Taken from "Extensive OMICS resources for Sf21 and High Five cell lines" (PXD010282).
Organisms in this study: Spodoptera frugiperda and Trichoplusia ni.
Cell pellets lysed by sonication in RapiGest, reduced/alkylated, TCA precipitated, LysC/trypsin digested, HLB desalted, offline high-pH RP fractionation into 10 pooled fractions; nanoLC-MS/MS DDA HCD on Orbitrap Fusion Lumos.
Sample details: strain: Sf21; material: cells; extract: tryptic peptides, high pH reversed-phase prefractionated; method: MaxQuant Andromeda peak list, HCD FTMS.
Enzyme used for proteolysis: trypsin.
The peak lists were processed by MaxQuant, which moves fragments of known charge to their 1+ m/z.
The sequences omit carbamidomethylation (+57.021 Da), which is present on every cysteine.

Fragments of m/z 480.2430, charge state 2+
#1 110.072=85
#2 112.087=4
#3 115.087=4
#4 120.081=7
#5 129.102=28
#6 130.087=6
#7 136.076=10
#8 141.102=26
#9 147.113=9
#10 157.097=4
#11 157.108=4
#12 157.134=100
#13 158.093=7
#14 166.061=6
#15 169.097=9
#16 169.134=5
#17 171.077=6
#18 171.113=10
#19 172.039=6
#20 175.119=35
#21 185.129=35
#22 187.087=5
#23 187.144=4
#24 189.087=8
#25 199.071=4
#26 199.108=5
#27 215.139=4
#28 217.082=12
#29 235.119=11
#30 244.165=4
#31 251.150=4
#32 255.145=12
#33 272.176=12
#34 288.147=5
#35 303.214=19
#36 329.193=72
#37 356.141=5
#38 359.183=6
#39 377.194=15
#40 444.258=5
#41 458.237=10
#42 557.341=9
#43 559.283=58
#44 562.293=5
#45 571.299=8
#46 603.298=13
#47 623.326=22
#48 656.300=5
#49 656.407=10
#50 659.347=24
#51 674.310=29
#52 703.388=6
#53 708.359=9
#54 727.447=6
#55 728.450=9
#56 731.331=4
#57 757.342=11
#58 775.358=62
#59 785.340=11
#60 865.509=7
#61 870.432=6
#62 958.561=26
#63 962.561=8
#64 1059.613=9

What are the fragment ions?
175.119	y1
329.193	y3
458.237	y4
559.283	y5
674.310	y6
775.358	y7
185.129	b2
157.108	y1-18
158.093	y1-17
656.300	y6-18
757.342	y7-18
870.432	y8-18
157.134	a2
187.144	internal LT-28
189.087	internal TD-28
199.071	internal TD-18
215.139	internal LT
217.082	internal TD
112.087	R-17 immonium

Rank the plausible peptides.
#1 ALTDTEPGR: confident, 99%

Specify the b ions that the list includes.
b2.

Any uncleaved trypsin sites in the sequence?
Missed cleavages: none.